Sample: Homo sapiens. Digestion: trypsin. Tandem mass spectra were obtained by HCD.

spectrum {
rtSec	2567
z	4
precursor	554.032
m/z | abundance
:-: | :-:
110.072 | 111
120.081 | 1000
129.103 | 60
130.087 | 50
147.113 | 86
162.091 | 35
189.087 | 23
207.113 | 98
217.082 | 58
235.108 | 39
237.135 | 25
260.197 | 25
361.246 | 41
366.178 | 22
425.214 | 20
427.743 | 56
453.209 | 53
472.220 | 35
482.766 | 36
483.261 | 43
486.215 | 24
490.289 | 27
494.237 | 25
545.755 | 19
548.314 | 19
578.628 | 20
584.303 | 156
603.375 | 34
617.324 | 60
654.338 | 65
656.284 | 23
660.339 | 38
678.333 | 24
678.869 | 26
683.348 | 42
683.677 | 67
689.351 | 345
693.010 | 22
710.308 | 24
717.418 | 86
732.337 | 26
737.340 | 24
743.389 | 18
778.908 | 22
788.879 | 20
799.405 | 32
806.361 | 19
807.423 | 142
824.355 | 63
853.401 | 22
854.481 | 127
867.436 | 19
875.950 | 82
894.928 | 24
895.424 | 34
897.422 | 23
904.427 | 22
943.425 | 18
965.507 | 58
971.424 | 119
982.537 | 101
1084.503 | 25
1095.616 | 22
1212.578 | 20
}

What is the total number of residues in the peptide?
It contains 19 residues.

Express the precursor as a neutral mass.
It comes to 2212.099 Da, via (m/z − 1.00728) × 4.

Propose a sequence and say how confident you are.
{"FSEVHGAENFIQHNLQ[Deamidated]TLK": 0.98}

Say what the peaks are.
imm H = 110.072, imm F = 120.081, y1-H2O = 129.103, y1-NH3 = 130.087, y1 = 147.113, int. SE-CO = 189.087, a2 = 207.113, int. SE = 217.082, b2 = 235.108, y4-NH3++ = 237.135, y2 = 260.197, y3 = 361.246, int. EVH = 366.178, y7++ = 427.743, int. SEVH = 453.209, y8-H2O++ = 482.766, y8-NH3++ = 483.261, b9++ = 486.215, y4 = 490.289, int. HNLQ[Deamidated] = 494.237, y9++ = 548.314, y15+++ = 584.303, y5 = 603.375, y16+++ = 617.324, y17+++ = 660.339, y11++ = 678.869, y18+++ = 689.351, y6 = 717.418, y12++ = 743.389, y13++ = 778.908, y14++ = 807.423, y7 = 854.481, y15-NH3++ = 867.436, y15++ = 875.950, a9 = 943.425, y8-NH3 = 965.507, b9 = 971.424, y8 = 982.537, y9 = 1095.616

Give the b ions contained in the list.
b2 and b9.

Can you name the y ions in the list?
y1, y2, y3, y4, y5, y6, y7, y8, y9, y11, y12, y13, y14, y15, y16, y17 and y18.